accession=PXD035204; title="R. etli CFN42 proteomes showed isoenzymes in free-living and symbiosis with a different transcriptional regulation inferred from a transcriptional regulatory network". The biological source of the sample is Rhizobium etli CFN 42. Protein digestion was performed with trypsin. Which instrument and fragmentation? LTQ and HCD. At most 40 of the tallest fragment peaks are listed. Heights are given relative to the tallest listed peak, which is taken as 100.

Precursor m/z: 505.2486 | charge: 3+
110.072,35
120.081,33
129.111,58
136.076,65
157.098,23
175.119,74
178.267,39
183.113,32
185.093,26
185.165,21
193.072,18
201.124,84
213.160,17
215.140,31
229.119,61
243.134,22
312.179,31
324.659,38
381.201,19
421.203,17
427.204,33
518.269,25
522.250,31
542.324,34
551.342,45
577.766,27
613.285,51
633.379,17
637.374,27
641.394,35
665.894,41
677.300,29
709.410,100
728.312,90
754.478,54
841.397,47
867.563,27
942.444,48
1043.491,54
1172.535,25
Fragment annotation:
* 728.312 = y5
* 201.124 = a2
* 175.119 = y1
* 229.119 = b2
* 1043.491 = y8
* 613.285 = y4
* 942.444 = y7
* 841.397 = y6
* 110.072 = H immonium
* 427.204 = y3
* 215.140 = TI internal
* 522.250 = y8^2+
* 577.766 = y9-H2O^2+
* 1172.535 = y9
* 243.134 = IE internal
* 421.203 = y6^2+
Peptide: LDIETTIDWHDR
Assignment confidence: 99%
Modified residues: none
Formula: C66H100N18O23
Calculated monoisotopic mass: 1512.7209 Da
Bonds covered: 9 of 11
Protein match: Alpha-mannosidase protein (RHE_PF00487, Q2JYF9)
Position in protein: 728-739
Protein's organism: Rhizobium etli
Order not fixed by the main ion series: L1-D2, H10-D11